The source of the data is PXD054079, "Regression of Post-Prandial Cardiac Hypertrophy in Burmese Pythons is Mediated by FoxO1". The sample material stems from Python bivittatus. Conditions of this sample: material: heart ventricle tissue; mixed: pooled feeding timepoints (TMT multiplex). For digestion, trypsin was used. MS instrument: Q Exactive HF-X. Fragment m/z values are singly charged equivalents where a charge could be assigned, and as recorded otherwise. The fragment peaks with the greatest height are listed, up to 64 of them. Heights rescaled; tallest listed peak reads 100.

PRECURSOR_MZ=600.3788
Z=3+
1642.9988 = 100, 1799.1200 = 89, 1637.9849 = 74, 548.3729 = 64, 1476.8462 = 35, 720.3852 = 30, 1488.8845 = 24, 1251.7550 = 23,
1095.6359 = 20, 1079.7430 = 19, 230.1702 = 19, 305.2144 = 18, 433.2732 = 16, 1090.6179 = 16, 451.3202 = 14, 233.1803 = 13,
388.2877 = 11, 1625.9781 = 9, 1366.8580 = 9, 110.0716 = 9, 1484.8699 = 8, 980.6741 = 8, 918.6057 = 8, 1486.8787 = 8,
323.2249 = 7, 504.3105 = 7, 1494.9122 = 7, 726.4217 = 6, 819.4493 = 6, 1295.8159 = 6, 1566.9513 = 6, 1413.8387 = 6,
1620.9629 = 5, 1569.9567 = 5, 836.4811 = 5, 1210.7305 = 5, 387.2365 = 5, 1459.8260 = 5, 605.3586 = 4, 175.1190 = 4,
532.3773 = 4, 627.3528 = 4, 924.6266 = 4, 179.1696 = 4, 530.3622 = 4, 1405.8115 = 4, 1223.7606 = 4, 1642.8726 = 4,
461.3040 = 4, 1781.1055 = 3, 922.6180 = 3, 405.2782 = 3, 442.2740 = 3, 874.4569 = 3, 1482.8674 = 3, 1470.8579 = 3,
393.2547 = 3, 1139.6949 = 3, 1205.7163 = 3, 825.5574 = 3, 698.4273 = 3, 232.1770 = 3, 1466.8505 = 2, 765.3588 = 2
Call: (+304.21)-QATDVK(+304.21)PK(+304.21) (secure)
Modified residues: a TMTpro tag on the N-terminus, a TMTpro tag on K6 and a TMTpro tag on K8 | Elemental formula: C62[13C]21H142N14[15N]6O22 | Calculated mass: 1798.1134 Da | Precursor mass error: +0.6 ppm | Matched intensity: 40% | Cleavages seen: 7 of 7 | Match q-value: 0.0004
Fragment assignments: {"y1": 451.3202, "y2": 548.3729, "y3": 980.6741, "y4": 1079.7430, "y6": 1295.8159, "y7": 1366.8580, "b1": 433.2732, "b2": 504.3105, "b3": 605.3586, "b4": 720.3852, "b5": 819.4493, "b6": 1251.7550, "y2-H2O": 530.3622, "a1": 405.2782, "a6": 1223.7606, "precursor": 1799.1200, "whole tag": 305.2144}